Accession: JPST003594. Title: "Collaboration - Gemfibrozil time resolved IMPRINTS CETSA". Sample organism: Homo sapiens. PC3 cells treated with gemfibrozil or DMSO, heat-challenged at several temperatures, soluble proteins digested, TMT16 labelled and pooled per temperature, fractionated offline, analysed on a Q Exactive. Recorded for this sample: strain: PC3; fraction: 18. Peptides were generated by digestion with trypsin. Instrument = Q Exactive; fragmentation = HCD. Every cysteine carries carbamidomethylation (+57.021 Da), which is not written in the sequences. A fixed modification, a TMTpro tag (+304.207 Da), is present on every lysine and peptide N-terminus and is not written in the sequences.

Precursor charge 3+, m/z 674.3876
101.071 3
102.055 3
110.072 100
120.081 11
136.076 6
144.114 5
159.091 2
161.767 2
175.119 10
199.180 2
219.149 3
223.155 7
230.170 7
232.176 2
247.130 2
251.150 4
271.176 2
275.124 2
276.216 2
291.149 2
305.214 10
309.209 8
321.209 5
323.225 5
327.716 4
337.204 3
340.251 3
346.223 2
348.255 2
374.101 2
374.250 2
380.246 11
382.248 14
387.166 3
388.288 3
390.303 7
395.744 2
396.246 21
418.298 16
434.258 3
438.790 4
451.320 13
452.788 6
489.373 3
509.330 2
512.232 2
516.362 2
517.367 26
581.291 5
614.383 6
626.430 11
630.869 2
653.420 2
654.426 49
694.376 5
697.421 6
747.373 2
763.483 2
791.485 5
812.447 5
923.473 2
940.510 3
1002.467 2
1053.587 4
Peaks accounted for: 451.320 [y1+ +K]; 614.383 [y2+ +Y]; 418.298 [b1+ +L]; 517.367 [b2+ +V]; 654.426 [b3+ +H]; 327.716 [b3++]; 791.485 [b4+ +H]; 396.246 [b4++]; 452.788 [b5++ +I]; 509.330 [b6++ +L]; 630.869 [b8++ +QD]; 697.421 [y3-CH4SO+]; 812.447 [y4-CH4SO+]; 940.510 [y5-CH4SO+]; 1053.587 [y6-CH4SO+]; 390.303 [a1+]; 489.373 [a2+]; 626.430 [a3+]; 223.155 [internal HI-CO]; 247.130 [internal HH-CO]; 251.150 [internal HI]; 275.124 [internal HH]; 101.071 [Q immonium]; 110.072 [H immonium]; 136.076 [Y immonium]; 305.214 [whole tag]
What it could be:
- LVHHILQDM[+15.9949]YK: 0.99
Mods: oxidation on M9
Elemental formula: C80[13C]14H151N19[15N]4O23S
Calculated monoisotopic mass: 2020.1425 Da
Error: -0.8 ppm
Share of listed intensity explained: 69%
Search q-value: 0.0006
Source protein: THUMP domain-containing protein 1 (THUMPD1, Q9NXG2)
Observed mass: 2020.141 Da